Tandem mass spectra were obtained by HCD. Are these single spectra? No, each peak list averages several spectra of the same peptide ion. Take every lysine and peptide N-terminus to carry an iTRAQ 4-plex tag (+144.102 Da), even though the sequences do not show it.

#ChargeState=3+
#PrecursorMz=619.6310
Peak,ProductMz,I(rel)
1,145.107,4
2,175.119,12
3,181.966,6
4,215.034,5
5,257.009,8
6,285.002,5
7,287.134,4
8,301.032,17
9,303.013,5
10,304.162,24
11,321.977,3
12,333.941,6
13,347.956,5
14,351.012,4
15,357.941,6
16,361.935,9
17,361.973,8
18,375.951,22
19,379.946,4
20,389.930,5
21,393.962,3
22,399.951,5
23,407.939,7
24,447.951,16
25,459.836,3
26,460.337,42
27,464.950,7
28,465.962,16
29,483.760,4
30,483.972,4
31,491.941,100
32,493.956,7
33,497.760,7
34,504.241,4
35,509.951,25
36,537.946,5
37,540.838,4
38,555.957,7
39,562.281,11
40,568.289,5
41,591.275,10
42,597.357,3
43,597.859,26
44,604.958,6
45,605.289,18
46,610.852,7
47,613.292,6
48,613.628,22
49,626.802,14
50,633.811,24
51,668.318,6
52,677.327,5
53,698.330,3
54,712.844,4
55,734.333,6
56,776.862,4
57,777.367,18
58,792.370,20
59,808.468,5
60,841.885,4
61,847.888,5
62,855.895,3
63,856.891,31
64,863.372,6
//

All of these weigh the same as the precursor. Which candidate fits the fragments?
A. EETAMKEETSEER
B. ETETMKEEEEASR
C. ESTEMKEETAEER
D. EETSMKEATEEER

Choose C, ESTEMKEETAEER.

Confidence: near certain, 99%
Ions assigned: 145.11 = tag ion | 175.12 = y1+ | 287.13 = y2-NH3+ | 304.16 = y2+ | 497.76 = b6++ | 504.24 = y4+ | 562.28 = b7++ | 568.29 = y8++ | 591.28 = b4+ | 605.29 = y5+ | 613.63 = prec-H2O+++ | 626.80 = b8++ | 633.81 = y9++ | 668.32 = b9-H2O++ | 677.33 = b9++ | 698.33 = y10++ | 712.84 = b10++ | 734.33 = y6+ | 777.37 = b11++ | 792.37 = y12++ | 841.89 = b12++ | 863.37 = y7+